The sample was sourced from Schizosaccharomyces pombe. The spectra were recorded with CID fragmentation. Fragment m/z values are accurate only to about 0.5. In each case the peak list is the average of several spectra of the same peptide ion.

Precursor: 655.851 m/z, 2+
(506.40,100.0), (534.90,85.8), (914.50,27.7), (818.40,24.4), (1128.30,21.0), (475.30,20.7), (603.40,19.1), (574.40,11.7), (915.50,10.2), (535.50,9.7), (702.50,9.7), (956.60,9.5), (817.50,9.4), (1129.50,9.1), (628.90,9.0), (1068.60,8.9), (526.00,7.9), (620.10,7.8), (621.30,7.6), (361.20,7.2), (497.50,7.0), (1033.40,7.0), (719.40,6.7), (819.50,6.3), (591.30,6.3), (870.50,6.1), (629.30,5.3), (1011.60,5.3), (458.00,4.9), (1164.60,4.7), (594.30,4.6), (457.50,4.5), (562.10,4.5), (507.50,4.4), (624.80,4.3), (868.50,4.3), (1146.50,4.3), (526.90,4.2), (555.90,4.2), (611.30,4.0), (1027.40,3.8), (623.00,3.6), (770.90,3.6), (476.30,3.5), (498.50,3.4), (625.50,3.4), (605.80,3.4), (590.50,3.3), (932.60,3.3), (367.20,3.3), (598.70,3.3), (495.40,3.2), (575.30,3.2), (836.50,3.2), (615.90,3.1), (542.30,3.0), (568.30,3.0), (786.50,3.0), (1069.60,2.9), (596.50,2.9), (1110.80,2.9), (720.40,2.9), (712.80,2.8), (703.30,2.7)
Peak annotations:
361.20  y3
475.30  y4
506.40  y9++
534.90  y10++
574.40  y5
575.30  y5 13C
591.30  b6-H2O
702.50  y6
719.40  b7-H2O
817.50  y7
818.40  b8-H2O
836.50  b8
914.50  y8
915.50  y8 13C
1011.60  y9
1068.60  y10
1069.60  y10 13C
1164.60  b11
Top candidate: ELGPPDQVNTIK
Reliability: 99%
Formula: C57H95N15O20 | Calculated mass: 1309.6878 Da | Share of listed intensity explained: 58% | Protein's organism: Schizosaccharomyces pombe